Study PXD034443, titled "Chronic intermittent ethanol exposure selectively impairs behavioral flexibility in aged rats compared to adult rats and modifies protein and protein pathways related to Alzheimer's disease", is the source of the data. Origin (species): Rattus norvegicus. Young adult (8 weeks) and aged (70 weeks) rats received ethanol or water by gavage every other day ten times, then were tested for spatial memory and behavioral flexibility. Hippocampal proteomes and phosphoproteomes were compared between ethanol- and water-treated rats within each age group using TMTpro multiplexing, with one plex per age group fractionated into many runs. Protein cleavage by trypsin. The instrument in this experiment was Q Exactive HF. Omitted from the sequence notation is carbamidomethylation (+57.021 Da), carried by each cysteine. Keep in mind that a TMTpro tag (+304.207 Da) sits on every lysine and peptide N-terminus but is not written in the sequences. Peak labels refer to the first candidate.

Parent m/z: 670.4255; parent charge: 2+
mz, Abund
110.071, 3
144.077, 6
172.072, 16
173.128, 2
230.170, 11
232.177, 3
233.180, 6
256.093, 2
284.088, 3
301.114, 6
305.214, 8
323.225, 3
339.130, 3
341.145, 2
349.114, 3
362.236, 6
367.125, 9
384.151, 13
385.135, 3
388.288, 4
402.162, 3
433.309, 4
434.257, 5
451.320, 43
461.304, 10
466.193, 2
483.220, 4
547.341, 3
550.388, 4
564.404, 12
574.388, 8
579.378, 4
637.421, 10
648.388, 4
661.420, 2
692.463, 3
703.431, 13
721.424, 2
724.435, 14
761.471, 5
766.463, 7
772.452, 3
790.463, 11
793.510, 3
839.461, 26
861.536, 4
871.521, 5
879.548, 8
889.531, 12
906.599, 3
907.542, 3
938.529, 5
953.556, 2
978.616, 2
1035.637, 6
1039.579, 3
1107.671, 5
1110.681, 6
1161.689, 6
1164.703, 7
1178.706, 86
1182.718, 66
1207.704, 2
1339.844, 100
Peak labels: 451.320 (y(1)) | 550.388 (y(2)) | 637.421 (y(3)) | 766.463 (y(4)) | 879.548 (y(5)) | 978.616 (y(6)) | 362.236 (b(1)) | 461.304 (b(2)) | 574.388 (b(3)) | 703.431 (b(4)) | 790.463 (b(5)) | 889.531 (b(6)) | 861.536 (y(5)-H2O) | 772.452 (b(5)-H2O) | 871.521 (b(6)-H2O) | 433.309 (a(2)) | 661.420 (precursor-H2O(2+)) | 1339.844 (precursor) | 305.214 (cleaved tag)
Rank 1: GVLESVK [confident]
PTMs: only the fixed ones | Formula: C48[13C]14H108N10[15N]4O17 | Monoisotopic mass: 1338.8368 Da | Precursor error: -0.3 ppm | Bonds covered: 6 of 6 | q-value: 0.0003 | Organism: Rattus norvegicus | Precursor neutral mass: 1338.836 Da | Residues the ladder does not order: none
Apparently also in the isolation window: ELTIGAK, charge 2, m/z 670.43; its peaks: 547.341 (b(2)) | 579.378 (y(3)) | 648.388 (b(3)) | 692.463 (y(4)) | 761.471 (b(4)) | 793.510 (y(5)) | 906.599 (y(6))